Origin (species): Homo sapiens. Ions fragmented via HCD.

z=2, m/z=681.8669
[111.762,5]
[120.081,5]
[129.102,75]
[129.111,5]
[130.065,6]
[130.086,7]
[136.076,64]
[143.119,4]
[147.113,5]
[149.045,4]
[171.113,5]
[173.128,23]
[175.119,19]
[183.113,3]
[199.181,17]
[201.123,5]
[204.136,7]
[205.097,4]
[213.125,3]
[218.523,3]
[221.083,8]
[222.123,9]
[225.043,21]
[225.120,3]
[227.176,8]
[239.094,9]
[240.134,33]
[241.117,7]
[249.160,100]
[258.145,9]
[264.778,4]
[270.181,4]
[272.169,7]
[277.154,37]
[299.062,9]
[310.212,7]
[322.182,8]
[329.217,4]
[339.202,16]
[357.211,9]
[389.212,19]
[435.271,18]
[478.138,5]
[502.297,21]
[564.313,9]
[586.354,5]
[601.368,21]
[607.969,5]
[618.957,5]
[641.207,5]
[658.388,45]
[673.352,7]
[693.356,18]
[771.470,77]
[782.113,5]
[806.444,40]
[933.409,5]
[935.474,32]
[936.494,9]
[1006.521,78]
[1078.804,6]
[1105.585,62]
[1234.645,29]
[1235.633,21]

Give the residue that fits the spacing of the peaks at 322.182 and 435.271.
It works out to 113.089, which fits leucine or isoleucine (L/I) (residue mass 113.084).

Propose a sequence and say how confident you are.
KEVAELEEIFR 0.99

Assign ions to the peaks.
imm. F = 120.081, y1 = 175.119, b2-H2O = 240.134, b2-NH3 = 241.117, b2 = 258.145, y2 = 322.182, a3 = 329.217, b3-H2O = 339.202, b3 = 357.211, y3 = 435.271, y4 = 564.313, precursor-NH3^2 = 673.352, y5 = 693.356, y6 = 806.444, y7 = 935.474, y8 = 1006.521, y9 = 1105.585, y10 = 1234.645

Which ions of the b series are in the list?
b2 and b3.

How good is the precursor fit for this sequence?
The m/z calculates to 681.8668, so the error is +0.1 ppm.

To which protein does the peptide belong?
T-cell surface glycoprotein CD1b (CD1B, P29016), residues 79 to 89.